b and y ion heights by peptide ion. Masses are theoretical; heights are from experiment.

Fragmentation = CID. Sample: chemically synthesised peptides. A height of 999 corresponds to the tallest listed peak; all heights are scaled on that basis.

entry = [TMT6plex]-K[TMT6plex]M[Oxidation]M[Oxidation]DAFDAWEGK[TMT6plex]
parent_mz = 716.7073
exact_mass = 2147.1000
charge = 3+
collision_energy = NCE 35
Product m/z	Intensity	Annotation
294.2177	20	b1^2+
367.7354	10	b2^2+
376.2757	210	y1
433.2972	559	y2
441.2531	20	b3^2+
467.7452	539	y6^2+
498.7666	470	b4^2+
534.2851	60	b5^2+
541.2794	10	y7^2+
562.3398	519	y3
576.7980	140	y8^2+
587.4281	50	b1
607.8193	100	b6^2+
634.3115	999	y9^2+
700.8514	310	b8^2+
707.8292	210	y10^2+
734.4635	20	b2
748.4191	430	y4
793.8910	290	b9^2+
819.4562	779	y5
858.4123	450	b10^2+
886.9230	30	b11^2+
934.4832	130	y6
996.5258	130	b4
1081.5516	50	y7
1152.5887	290	y8

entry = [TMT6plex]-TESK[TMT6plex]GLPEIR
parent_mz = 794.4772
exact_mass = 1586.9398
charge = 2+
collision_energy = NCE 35
Product m/z	Intensity	Annotation
288.2030	619	y2
331.2179	50	b1
417.2456	20	y3
460.2605	130	b2
481.2896	50	b5^2+
514.2984	250	y4
521.3345	30	y7^2+
537.8316	190	b6^2+
547.2925	30	b3
564.8505	310	y8^2+
586.3580	20	b7^2+
627.3824	50	y5
629.3718	60	y9^2+
650.8793	410	b8^2+
684.4039	200	y6
707.4213	400	b9^2+
904.5504	110	b4
961.5718	130	b5
1041.6617	50	y7
1074.6559	430	b6
1128.6938	220	y8
1171.7087	30	b7
1257.7365	110	y9
1300.7513	999	b8
1413.8353	260	b9

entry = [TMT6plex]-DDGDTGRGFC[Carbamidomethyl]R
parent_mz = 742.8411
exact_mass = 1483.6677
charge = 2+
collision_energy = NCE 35
Product m/z	Intensity	Annotation
345.1971	310	b1
427.2085	270	y7^2+
460.2241	609	b2
473.7250	10	b7^2+
513.2327	410	y9^2+
517.2455	20	b3
539.2395	110	y4
570.7462	789	y10^2+
575.7700	20	b9^2+
632.2725	999	b4
655.7853	170	b10^2+
695.3406	30	y5
790.3416	10	b6
853.4097	809	y7
946.4427	40	b7
968.4366	10	y8
1025.4581	420	y9
1140.4851	210	y10
1150.5326	10	b9
1310.5632	30	b10

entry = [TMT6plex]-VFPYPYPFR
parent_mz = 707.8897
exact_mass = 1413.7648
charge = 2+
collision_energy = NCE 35
Product m/z	Intensity	Annotation
419.2401	40	y3
476.3070	549	b2
573.3598	20	b3
582.3035	10	y4
679.3562	110	y5
736.4232	160	b4
842.4196	30	y6
939.4723	999	y7
996.5392	190	b6
1240.6604	60	b8

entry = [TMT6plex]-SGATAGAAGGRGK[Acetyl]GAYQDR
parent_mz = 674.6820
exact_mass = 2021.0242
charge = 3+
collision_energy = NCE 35
Product m/z	Intensity	Annotation
317.2022	20	b1
374.2237	20	b2
418.2045	10	y3
445.2608	40	b3
543.7963	80	b11^2+
546.3085	60	b4
572.3071	10	b12^2+
581.2678	40	y4
603.8024	10	y11^2+
617.3456	60	b5
639.3209	30	y12^2+
652.3049	20	y5
657.3598	40	b13^2+
685.8705	60	b14^2+
703.3502	30	y14^2+
709.3264	110	y6
721.3891	150	b15^2+
738.8688	40	y15^2+
745.4042	90	b7
789.3926	80	y16^2+
802.9208	130	b16^2+
816.4413	60	b8
824.9111	30	y17^2+
853.4219	180	y18^2+
866.9501	110	b17^2+
873.4628	30	b9
879.4319	30	y7
924.4635	999	b18^2+
930.4843	20	b10
936.4534	120	y8
1143.6068	30	b12

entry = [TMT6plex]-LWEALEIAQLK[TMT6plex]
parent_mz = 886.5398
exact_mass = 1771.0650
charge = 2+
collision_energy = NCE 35
Product m/z	Intensity	Annotation
343.2543	350	b1
376.2757	480	y1
489.3598	390	y2
522.3367	10	y7^2+
529.3336	300	b2
617.4184	390	y3
658.3762	779	b3
688.4555	949	y4
729.4133	589	b4
801.5396	829	y5
842.4974	649	b5
930.5822	579	y6
971.5400	999	b6
1043.6663	380	y7
1084.6240	789	b7
1114.7034	639	y8
1155.6611	450	b8
1243.7460	410	y9
1283.7197	320	b9
1396.8037	260	b10
1429.8252	609	y10

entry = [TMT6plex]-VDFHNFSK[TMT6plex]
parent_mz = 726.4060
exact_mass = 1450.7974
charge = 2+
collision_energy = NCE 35
Product m/z	Intensity	Annotation
329.2386	140	b1
376.2757	120	y1
421.7216	20	b5^2+
431.2426	20	y5^2+
444.2656	999	b2
463.3078	250	y2
504.7769	20	y6^2+
562.2903	50	y7^2+
591.3340	270	b3
610.3762	310	y3
842.4358	180	b5
861.4780	400	y5
989.5042	180	b6
1008.5464	749	y6
1076.5363	40	b7
1123.5734	270	y7

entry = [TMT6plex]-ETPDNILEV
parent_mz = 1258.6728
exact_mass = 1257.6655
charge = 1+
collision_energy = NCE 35
Product m/z	Intensity	Annotation
359.2128	20	b1
460.2605	120	b2
672.3402	649	b4
786.3831	330	b5
799.4196	60	y7
899.4672	569	b6
900.4673	100	y8
1012.5513	539	b7
1141.5939	999	b8

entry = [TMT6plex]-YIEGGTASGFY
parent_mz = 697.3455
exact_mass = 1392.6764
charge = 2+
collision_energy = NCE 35
Product m/z	Intensity	Annotation
329.1496	161	y2
386.1711	129	y3
393.2336	32	b1
473.2031	258	y4
506.3176	193	b2
544.2402	129	y5
635.3602	226	b3
645.2878	97	y6
749.4031	64	b5
759.3308	129	y8
850.4508	193	b6
888.3734	97	y9
921.4879	483	b7
1001.4575	32	y10
1008.5200	322	b8
1065.5414	999	b9
1212.6099	97	b10